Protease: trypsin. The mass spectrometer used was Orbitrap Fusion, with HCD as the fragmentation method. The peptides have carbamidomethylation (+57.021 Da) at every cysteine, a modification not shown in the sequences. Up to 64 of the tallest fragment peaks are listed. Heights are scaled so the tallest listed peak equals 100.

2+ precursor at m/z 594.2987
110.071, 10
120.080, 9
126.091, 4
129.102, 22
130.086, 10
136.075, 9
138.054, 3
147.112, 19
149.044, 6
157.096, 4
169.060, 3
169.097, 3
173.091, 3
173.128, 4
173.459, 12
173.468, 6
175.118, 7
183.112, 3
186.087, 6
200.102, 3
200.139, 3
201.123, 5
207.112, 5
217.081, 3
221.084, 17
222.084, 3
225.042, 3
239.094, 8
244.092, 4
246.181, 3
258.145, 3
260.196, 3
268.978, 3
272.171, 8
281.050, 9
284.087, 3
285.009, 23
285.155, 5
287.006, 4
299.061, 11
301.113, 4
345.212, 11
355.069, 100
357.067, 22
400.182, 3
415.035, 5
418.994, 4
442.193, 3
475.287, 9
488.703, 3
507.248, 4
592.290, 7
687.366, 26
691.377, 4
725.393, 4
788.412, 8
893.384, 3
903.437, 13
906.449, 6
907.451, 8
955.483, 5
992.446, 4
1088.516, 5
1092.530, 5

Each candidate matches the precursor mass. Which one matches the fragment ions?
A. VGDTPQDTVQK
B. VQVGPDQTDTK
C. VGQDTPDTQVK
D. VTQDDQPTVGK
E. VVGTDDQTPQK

Best fit: C
Matching the b and y ions to the spectrum gives 4 for A, 3 for B, 10 for C, 3 for D and 2 for E.

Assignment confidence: confident
Fragment ions:
mz,ion
687.37,y6
129.10,a2
147.11,y1
903.44,y8
130.09,y1-NH3
475.29,y4
788.41,y7
285.16,b3
1088.52,y10
157.10,b2
507.25,y9-H2O++
301.11,GQD internal
246.18,y2
400.18,b4
442.19,QDTP internal